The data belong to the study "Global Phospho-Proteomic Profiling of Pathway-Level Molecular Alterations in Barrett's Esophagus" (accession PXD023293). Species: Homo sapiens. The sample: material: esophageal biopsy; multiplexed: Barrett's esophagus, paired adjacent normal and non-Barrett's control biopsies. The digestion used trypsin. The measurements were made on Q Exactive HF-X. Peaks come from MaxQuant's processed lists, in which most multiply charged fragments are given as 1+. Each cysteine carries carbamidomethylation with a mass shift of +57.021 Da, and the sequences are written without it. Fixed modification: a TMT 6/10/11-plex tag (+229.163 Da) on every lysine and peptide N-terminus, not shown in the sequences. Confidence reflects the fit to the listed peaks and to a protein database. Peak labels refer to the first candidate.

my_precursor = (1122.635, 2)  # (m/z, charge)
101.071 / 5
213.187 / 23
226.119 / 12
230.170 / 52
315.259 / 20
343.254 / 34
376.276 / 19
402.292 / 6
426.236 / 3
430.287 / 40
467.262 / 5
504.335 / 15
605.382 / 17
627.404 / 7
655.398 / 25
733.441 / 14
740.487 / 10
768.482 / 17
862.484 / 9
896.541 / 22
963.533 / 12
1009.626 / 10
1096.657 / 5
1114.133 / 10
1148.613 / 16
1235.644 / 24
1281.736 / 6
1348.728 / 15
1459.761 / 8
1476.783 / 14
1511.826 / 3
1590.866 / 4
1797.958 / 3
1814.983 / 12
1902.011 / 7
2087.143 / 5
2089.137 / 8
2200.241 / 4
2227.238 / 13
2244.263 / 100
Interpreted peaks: 101.071 is imm(Q); 226.119 is int PQ; 230.170 is cleaved tag; 315.259 is a1; 343.254 is b1; 376.276 is y1; 402.292 is a2; 426.236 is int SPQI; 430.287 is b2; 467.262 is int PQIQ; 504.335 is y2; 605.382 is y3; 627.404 is a4; 655.398 is b4; 733.441 is y4; 740.487 is a5; 768.482 is b5; 862.484 is y5; 896.541 is b6; 963.533 is y6; 1009.626 is b7; 1096.657 is b8; 1148.613 is y8; 1235.644 is y9; 1281.736 is b10; 1348.728 is y10; 1459.761 is y11-NH3; 1476.783 is y11; 1511.826 is b12; 1797.958 is y14-NH3; 1814.983 is y14; 1902.011 is y15; 2244.263 is prec
Best hit: ISPQIQLSGQTEQTQK
Reliability: confident
Modified residues: only the fixed ones; Chemical formula: C91[13C]8H168N24[15N]2O32; Explained intensity: 90%; Bonds covered: 13 of 15; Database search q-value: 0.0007; From protein: Cornulin (CRNN, Q9UBG3); Position in protein: 179-194; Taxon: Homo sapiens